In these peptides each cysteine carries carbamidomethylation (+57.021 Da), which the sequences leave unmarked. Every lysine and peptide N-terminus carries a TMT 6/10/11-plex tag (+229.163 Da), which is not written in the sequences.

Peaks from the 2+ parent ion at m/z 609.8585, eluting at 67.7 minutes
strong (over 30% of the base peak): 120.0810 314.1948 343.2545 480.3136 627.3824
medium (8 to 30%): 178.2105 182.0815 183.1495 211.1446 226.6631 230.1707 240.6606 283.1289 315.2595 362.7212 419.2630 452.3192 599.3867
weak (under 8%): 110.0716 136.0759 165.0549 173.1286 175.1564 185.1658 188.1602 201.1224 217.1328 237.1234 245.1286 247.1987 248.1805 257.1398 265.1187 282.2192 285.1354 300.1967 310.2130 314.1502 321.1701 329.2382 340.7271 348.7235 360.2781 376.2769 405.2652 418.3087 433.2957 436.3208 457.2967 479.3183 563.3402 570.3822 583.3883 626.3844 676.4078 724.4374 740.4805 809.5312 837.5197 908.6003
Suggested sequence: IHFPLVTY
Reliability: 99%
Theoretical neutral mass: 1217.7011 Da; Intensity explained: 76%; Bonds covered: 7 of 7; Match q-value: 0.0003; Protein's organism: Mus musculus; Precursor neutral mass: 1217.702 Da
Fragment ions:
| m/z | ion |
|---|---|
| 110.07 | imm(H) |
| 120.08 | imm(F) |
| 136.08 | imm(Y) |
| 173.13 | VT-CO internal |
| 182.08 | y1 |
| 183.15 | PL-CO internal |
| 201.12 | VT internal |
| 211.14 | PL internal |
| 217.13 | FP-CO internal |
| 230.17 | tag ion |
| 245.13 | FP internal |
| 257.14 | HF-CO internal |
| 265.12 | y2-H2O |
| 283.13 | y2 |
| 285.14 | HF internal |
| 310.21 | PLV internal |
| 315.26 | a1 |
| 343.25 | b1 |
| 362.72 | b4^2 |
| 419.26 | b5^2 |
| 452.32 | a2 |
| 480.31 | b2 |
| 599.39 | a3 |
| 627.38 | b3 |
| 724.44 | b4 |
| 837.52 | b5 |

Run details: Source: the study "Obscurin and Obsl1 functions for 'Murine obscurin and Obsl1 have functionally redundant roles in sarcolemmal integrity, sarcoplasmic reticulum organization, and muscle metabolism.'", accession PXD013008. In terms of species, the sample is from Mus musculus. Sample details: run type: fraction series; material: soleus muscle. Protease: trypsin. The instrument was LTQ Orbitrap Elite, and the fragmentation method was HCD.